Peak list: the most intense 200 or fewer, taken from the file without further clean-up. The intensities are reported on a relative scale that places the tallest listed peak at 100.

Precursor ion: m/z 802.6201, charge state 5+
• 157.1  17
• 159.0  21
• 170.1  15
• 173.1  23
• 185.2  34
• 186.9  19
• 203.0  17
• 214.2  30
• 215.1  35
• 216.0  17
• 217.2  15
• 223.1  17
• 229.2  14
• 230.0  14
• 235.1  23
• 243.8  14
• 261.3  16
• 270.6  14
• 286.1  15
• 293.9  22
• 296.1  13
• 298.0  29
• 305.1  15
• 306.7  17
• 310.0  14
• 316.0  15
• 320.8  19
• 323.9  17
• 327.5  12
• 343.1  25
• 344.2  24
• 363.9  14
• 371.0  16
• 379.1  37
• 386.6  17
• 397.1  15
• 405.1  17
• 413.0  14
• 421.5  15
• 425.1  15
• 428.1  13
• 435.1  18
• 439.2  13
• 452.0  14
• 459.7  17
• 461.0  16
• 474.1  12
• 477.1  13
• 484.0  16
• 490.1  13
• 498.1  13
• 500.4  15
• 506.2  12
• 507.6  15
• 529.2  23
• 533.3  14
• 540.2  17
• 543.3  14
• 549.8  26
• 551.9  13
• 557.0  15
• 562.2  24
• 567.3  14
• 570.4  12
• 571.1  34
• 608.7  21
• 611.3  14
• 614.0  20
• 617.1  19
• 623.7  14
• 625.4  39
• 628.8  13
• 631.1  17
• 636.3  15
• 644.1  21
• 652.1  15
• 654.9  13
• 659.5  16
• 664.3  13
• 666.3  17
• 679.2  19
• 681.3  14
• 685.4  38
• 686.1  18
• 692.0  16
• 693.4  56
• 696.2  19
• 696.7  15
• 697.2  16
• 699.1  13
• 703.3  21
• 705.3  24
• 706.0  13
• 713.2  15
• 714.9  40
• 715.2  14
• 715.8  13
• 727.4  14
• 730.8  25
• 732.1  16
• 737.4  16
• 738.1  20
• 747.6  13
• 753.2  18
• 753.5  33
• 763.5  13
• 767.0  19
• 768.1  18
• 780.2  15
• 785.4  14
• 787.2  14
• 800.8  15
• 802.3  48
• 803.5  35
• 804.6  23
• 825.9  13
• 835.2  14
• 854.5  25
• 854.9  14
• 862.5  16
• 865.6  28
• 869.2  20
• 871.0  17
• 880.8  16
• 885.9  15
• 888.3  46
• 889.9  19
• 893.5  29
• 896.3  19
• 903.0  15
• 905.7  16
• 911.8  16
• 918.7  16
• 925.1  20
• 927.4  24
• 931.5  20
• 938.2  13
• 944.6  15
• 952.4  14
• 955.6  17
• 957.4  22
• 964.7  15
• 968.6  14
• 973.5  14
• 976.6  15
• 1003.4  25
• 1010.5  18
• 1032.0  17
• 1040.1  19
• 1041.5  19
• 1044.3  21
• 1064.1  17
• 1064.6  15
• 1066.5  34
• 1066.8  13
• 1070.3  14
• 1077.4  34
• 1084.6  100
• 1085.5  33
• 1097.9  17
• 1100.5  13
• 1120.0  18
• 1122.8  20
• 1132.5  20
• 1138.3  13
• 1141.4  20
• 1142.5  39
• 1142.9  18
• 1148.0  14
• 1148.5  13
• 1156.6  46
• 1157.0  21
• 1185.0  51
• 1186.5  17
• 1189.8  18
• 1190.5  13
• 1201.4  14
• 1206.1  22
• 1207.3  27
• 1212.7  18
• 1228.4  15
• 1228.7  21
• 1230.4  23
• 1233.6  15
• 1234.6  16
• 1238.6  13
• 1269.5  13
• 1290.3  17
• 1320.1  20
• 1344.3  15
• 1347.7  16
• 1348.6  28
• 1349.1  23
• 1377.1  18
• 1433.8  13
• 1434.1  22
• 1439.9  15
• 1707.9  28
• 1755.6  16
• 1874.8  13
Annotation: y(3) at 305.1, y(8) at 888.3, y(10) at 1084.6, y(11) at 1212.7, y(13) at 1439.9, y(19)++ at 1010.5, y(21)++ at 1156.6, y(27)++ at 1433.8, y(33)++ at 1755.6, b(2) at 185.2, b(5) at 500.4, b(14)++ at 714.9, y(10) iso1 at 1085.5
Peptide candidates:
- AISNNE(cam)ADAVTLDGGLVYEAGLKPNNLKPVVAEFHGTK - 15%
- (cam)-AISNNEADAVTLDGGLVYEAGLKPNNLKPVVAEFHGTK - 15%
The site of the modification is ambiguous.
Precursor neutral mass: 4008.064 Da

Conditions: The peptides come from proteins digested with trypsin. The data were collected using HCD fragmentation. Expect fragment mass errors of up to 0.5 m/z.